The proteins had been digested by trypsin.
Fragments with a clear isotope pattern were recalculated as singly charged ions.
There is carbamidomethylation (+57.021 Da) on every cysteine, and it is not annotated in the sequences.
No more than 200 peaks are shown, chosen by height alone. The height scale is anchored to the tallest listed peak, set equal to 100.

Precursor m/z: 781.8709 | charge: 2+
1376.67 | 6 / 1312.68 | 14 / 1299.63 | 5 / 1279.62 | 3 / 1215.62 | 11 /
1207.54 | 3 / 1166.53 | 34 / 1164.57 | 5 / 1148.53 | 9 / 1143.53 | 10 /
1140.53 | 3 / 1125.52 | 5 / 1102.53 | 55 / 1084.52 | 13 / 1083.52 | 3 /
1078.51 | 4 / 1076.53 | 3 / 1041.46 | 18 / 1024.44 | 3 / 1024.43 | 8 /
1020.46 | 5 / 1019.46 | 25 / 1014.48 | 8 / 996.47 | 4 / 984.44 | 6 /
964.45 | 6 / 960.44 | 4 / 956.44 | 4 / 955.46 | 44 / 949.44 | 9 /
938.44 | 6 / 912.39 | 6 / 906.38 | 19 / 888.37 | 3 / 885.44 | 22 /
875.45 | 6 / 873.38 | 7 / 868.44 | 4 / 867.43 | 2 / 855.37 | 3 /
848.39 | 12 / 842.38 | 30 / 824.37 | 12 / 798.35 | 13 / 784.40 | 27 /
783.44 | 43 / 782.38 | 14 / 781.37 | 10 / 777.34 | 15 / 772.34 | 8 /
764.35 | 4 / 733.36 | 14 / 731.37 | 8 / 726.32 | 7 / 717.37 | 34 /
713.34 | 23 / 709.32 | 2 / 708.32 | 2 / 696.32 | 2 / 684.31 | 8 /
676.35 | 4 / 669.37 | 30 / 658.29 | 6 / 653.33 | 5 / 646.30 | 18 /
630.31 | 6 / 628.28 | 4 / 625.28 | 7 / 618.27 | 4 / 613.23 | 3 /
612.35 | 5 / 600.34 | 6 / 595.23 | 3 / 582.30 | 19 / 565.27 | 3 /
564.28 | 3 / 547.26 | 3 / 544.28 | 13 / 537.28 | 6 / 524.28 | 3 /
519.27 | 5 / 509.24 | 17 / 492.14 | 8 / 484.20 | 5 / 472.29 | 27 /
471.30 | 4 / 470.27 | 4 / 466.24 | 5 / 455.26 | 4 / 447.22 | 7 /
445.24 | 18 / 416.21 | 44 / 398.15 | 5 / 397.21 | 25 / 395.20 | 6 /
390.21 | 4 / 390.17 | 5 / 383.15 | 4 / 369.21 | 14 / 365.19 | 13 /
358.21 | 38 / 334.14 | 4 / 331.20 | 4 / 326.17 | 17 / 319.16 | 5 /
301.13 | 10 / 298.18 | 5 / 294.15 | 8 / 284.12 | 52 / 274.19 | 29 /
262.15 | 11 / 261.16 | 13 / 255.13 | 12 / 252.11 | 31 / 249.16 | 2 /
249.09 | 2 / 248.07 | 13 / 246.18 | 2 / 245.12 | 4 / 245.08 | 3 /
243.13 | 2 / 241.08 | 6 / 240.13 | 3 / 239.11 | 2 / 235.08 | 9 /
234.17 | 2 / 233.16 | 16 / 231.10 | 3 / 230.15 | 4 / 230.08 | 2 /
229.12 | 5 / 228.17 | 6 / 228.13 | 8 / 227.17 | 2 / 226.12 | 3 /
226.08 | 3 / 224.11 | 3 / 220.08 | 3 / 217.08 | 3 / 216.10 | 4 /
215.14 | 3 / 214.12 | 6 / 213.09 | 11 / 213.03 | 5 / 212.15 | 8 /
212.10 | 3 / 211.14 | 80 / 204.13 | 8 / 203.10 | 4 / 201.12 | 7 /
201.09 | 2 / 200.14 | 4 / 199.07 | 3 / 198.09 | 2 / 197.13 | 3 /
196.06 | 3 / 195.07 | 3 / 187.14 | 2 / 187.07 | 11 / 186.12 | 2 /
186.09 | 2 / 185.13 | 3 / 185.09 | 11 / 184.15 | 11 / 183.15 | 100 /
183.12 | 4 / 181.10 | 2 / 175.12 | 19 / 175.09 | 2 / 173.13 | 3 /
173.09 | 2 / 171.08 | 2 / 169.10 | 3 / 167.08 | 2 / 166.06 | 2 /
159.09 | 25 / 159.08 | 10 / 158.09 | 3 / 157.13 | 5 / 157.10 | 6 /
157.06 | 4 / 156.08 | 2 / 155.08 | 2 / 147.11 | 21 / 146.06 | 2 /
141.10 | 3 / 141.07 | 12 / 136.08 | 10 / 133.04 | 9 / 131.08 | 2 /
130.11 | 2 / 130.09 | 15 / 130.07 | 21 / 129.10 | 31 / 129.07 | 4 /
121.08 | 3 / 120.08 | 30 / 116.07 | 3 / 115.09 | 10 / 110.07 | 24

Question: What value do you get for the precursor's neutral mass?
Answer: Result 1561.727 Da; calc: (m/z − 1.00728) × 2.

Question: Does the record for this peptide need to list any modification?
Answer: Yes. Modification list: oxidation on M12.

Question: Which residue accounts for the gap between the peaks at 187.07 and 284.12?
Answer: They sit 97.05 apart, and that matches proline (P) (residue mass 97.05).

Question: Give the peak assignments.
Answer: immonium H at 110.07, immonium F at 120.08, immonium F iso1 at 121.08, y1-H2O at 129.10, y1-NH3 at 130.09, y1-H2O iso1 at 130.11, y1 at 147.11, a2 at 159.08, b2 at 187.07, y2-CH4SO at 230.15, b3 at 284.12, y2 at 294.15, int DPL at 326.17, y3-CH4SO at 331.20, int PLF at 358.21, a4 at 369.21, int MHN at 383.15, int FLE at 390.21, y3 at 395.20, b4 at 397.21, int EMH at 398.15, y4-CH4SO at 445.24, int MHNT at 484.20, y4 at 509.24, b5 at 544.28, y5-CH4SO at 582.30, int PLFLE at 600.34, y5-H2O at 628.28, y5 at 646.30, y6-CH4SO at 713.34, y6 at 777.34, y7-CH4SO at 842.38, y7-H2O at 888.37, y7 at 906.38, y8-CH4SO at 955.46, y8 at 1019.46, y8 iso1 at 1020.46, y9-CH4SO at 1102.53, y9-H2O at 1148.53, y9 at 1166.53, y10-CH4SO at 1215.62, y10 at 1279.62, y11-CH4SO at 1312.68, y11 at 1376.67

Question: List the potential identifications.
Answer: ADPLFLEMHNTM[+15.9949]K
How sure: 0.99
Also possible: -